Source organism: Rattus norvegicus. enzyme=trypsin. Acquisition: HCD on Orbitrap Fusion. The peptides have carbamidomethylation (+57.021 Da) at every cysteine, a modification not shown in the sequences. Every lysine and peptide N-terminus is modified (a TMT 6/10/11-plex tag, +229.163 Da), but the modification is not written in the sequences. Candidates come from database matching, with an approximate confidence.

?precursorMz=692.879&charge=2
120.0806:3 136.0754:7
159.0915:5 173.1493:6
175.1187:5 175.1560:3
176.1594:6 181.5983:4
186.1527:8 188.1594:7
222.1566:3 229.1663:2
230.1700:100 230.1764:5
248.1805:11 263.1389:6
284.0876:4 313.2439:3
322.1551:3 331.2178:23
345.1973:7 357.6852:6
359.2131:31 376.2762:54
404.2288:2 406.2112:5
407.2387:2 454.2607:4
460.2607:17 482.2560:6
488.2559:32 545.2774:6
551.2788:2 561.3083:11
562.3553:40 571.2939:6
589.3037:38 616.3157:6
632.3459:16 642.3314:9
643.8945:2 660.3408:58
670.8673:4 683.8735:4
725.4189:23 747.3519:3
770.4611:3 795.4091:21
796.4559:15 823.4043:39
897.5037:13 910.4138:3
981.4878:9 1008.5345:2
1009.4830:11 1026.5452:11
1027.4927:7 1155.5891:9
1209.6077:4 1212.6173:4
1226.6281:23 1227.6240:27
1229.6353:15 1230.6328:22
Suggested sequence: EETAYWK (high)
Modified residues: only the fixed ones
Monoisotopic mass: 1383.7440 Da
Share of listed intensity explained: 70%
Bonds covered: 6 of 6
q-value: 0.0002
Protein match: Nuclear distribution protein nudE-like 1 (Ndel1, Q78PB6)
Position in protein: 14-20
Species: Rattus norvegicus
Neutral mass: 1383.743 Da
Ion assignments:
* 136.08 = Imm-Y
* 159.09 = Imm-W
* 230.17 = tag ion
* 331.22 = a1
* 359.21 = b1
* 376.28 = y1
* 460.26 = a2
* 488.26 = b2
* 561.31 = a3
* 562.36 = y2
* 571.29 = b3-H2O
* 589.30 = b3
* 632.35 = a4
* 642.33 = b4-H2O
* 660.34 = b4
* 683.87 = precursor-H2O^2
* 725.42 = y3
* 795.41 = a5
* 796.46 = y4
* 823.40 = b5
* 897.50 = y5
* 981.49 = a6
* 1008.53 = y6-H2O
* 1009.48 = b6
* 1026.55 = y6